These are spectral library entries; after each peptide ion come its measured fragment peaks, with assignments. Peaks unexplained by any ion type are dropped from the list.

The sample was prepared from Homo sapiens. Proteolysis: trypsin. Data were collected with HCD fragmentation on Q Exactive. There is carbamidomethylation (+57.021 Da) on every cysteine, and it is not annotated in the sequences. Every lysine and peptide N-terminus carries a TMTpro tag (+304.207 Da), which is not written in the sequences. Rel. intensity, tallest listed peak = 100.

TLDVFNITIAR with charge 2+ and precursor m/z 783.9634
112.087 9.5 <R-NH3 immonium>
120.081 45.3 <F immonium>
158.093 13.3 <y1-NH3>
175.119 54.1 <y1>
229.129 12.2 <y2-NH3>
246.156 8.8 <y2>
262.119 12.7 <int. FN>
305.214 13.3 <intact tag>
359.241 7.4 <y3>
361.187 8.9 <int. VFN>
406.263 16.2 <b1>
460.288 11.2 <y4>
573.372 8.3 <y5>
634.374 40.6 <b3>
670.391 10.4 <y6-NH3>
733.442 37.4 <b4>
834.484 10.7 <y7>
880.510 16.0 <b5>
933.553 100.0 <y8>
994.555 25.3 <b6>
1048.580 13.1 <y9>
1161.665 14.1 <y10>
Conf.: 99%